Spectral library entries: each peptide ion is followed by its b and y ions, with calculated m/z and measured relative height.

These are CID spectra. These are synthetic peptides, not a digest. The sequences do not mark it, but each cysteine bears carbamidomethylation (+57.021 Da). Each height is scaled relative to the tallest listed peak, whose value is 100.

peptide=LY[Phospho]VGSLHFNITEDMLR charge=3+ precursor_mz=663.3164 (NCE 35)
picco 357.121 int. 29.0 "b2"
picco 419.243 int. 7.0 "y3"
picco 425.697 int. 12.0 "b7^2"
picco 456.189 int. 8.0 "b3"
picco 499.231 int. 5.0 "b8^2"
picco 513.211 int. 1.0 "b4"
picco 534.270 int. 5.0 "y4"
picco 556.252 int. 12.0 "b9^2"
picco 569.782 int. 1.0 "y9^2"
picco 600.243 int. 10.0 "b5"
picco 612.794 int. 8.0 "b10^2"
picco 638.311 int. 7.0 "y10^2"
picco 694.853 int. 1.0 "y11^2"
picco 713.327 int. 2.0 "b6"
picco 738.369 int. 4.0 "y12^2"
picco 764.361 int. 19.0 "y6"
picco 766.880 int. 35.0 "y13^2"
picco 785.353 int. 5.0 "b13^2"
picco 816.414 int. 100.0 "y14^2"
picco 850.386 int. 4.0 "b7"
picco 877.445 int. 5.0 "y7"
picco 937.929 int. 19.0 "y15^2"
picco 991.488 int. 10.0 "y8"
picco 1111.497 int. 2.0 "b9"
picco 1138.556 int. 6.0 "y9"

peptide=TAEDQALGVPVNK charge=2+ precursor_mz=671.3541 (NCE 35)
picco 261.156 int. 4.0 "y2"
picco 417.162 int. 1.0 "b4"
picco 457.277 int. 100.0 "y4"
picco 545.220 int. 3.0 "b5"
picco 556.345 int. 4.0 "y5"
picco 585.312 int. 2.0 "y11^2"
picco 613.367 int. 23.0 "y6"
picco 616.257 int. 5.0 "b6"
picco 726.451 int. 9.0 "y7"
picco 729.341 int. 8.0 "b7"
picco 786.363 int. 3.0 "b8"
picco 797.488 int. 6.0 "y8"
picco 885.431 int. 61.0 "b9"
picco 925.547 int. 2.0 "y9"
picco 1040.573 int. 3.0 "y10"
picco 1081.552 int. 3.0 "b11"
picco 1169.616 int. 2.0 "y11"
picco 1195.595 int. 1.0 "b12"

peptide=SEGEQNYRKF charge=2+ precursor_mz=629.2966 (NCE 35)
picco 217.082 int. 10.0 "b2"
picco 274.103 int. 4.0 "b3"
picco 294.181 int. 6.0 "y2"
picco 403.146 int. 7.0 "b4"
picco 428.227 int. 5.0 "y6^2"
picco 450.282 int. 15.0 "y3"
picco 482.710 int. 2.0 "b8^2"
picco 492.749 int. 1.0 "y7^2"
picco 521.259 int. 100.0 "y8^2"
picco 531.205 int. 3.0 "b5"
picco 546.757 int. 14.0 "b9^2"
picco 585.781 int. 9.0 "y9^2"
picco 613.346 int. 12.0 "y4"
picco 645.247 int. 2.0 "b6"
picco 727.389 int. 21.0 "y5"
picco 808.311 int. 3.0 "b7"
picco 855.447 int. 23.0 "y6"
picco 964.412 int. 14.0 "b8"
picco 984.490 int. 3.0 "y7"
picco 1041.511 int. 11.0 "y8"

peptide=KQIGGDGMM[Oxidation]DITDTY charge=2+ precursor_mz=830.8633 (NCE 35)
picco 283.129 int. 7.0 "y2"
picco 370.245 int. 4.0 "b3"
picco 398.156 int. 3.0 "y3"
picco 427.266 int. 2.0 "b4"
picco 467.710 int. 2.0 "b9^2"
picco 484.288 int. 4.0 "b5"
picco 499.203 int. 5.0 "y4"
picco 525.223 int. 2.0 "b10^2"
picco 581.765 int. 4.0 "b11^2"
picco 599.315 int. 7.0 "b6"
picco 612.288 int. 3.0 "y5"
picco 632.289 int. 11.0 "b12^2"
picco 656.336 int. 3.0 "b7"
picco 689.802 int. 13.0 "b13^2"
picco 727.314 int. 8.0 "y6"
picco 740.326 int. 100.0 "b14^2"
picco 787.377 int. 8.0 "b8"
picco 934.412 int. 8.0 "b9"
picco 1005.390 int. 3.0 "y8"
picco 1049.439 int. 8.0 "b10"
picco 1062.412 int. 4.0 "y9"
picco 1162.523 int. 26.0 "b11"
picco 1177.439 int. 3.0 "y10"
picco 1234.460 int. 4.0 "y11"
picco 1263.571 int. 10.0 "b12"
picco 1291.482 int. 6.0 "y12"
picco 1378.598 int. 8.0 "b13"
picco 1404.566 int. 2.0 "y13"
picco 1532.624 int. 2.0 "y14"

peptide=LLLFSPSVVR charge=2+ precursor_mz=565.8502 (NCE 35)
picco 175.119 int. 2.0 "y1"
picco 227.175 int. 34.0 "b2"
picco 279.174 int. 1.0 "y5^2"
picco 322.690 int. 1.0 "y6^2"
picco 340.259 int. 13.0 "b3"
picco 373.256 int. 2.0 "y3"
picco 396.224 int. 13.0 "y7^2"
picco 452.766 int. 87.0 "y8^2"
picco 460.288 int. 3.0 "y4"
picco 487.328 int. 2.0 "b4"
picco 509.308 int. 31.0 "y9^2"
picco 557.341 int. 32.0 "y5"
picco 644.373 int. 1.0 "y6"
picco 671.413 int. 2.0 "b6"
picco 758.445 int. 5.0 "b7"
picco 791.441 int. 83.0 "y7"
picco 857.513 int. 2.0 "b8"
picco 904.525 int. 100.0 "y8"
picco 956.582 int. 2.0 "b9"
picco 1017.609 int. 3.0 "y9"

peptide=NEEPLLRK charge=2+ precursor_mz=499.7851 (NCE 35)
picco 147.113 int. 5.0 "y1"
picco 244.093 int. 42.0 "b2"
picco 303.214 int. 6.0 "y2"
picco 313.721 int. 13.0 "y5^2"
picco 373.135 int. 34.0 "b3"
picco 378.242 int. 12.0 "y6^2"
picco 416.298 int. 8.0 "y3"
picco 426.732 int. 12.0 "b7^2"
picco 442.764 int. 16.0 "y7^2"
picco 470.188 int. 9.0 "b4"
picco 529.382 int. 5.0 "y4"
picco 583.272 int. 8.0 "b5"
picco 626.435 int. 100.0 "y5"
picco 696.356 int. 2.0 "b6"
picco 755.477 int. 42.0 "y6"
picco 852.457 int. 15.0 "b7"
picco 884.520 int. 1.0 "y7"

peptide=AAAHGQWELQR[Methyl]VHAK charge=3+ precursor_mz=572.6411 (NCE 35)
picco 204.603 int. 1.0 "b5^2"
picco 214.119 int. 3.0 "b3"
picco 218.150 int. 4.0 "y2"
picco 227.642 int. 4.0 "y4^2"
picco 351.178 int. 12.0 "b4"
picco 355.209 int. 7.0 "y3"
picco 376.730 int. 2.0 "y6^2"
picco 408.199 int. 5.0 "b5"
picco 426.193 int. 9.0 "b8^2"
picco 433.272 int. 14.0 "y7^2"
picco 454.277 int. 9.0 "y4"
picco 482.735 int. 9.0 "b9^2"
picco 497.793 int. 12.0 "y8^2"
picco 536.258 int. 13.0 "b6"
picco 546.765 int. 19.0 "b10^2"
picco 590.833 int. 14.0 "y9^2"
picco 624.394 int. 6.0 "y5"
picco 631.823 int. 17.0 "b11^2"
picco 654.862 int. 12.0 "y10^2"
picco 681.357 int. 24.0 "b12^2"
picco 683.373 int. 100.0 "y11^2"
picco 722.337 int. 8.0 "b7"
picco 749.887 int. 54.0 "b13^2"
picco 752.453 int. 48.0 "y6"
picco 785.405 int. 43.0 "b14^2"
picco 787.421 int. 49.0 "y13^2"
picco 822.940 int. 7.0 "y14^2"
picco 851.379 int. 10.0 "b8"
picco 865.537 int. 2.0 "y7"
picco 964.464 int. 2.0 "b9"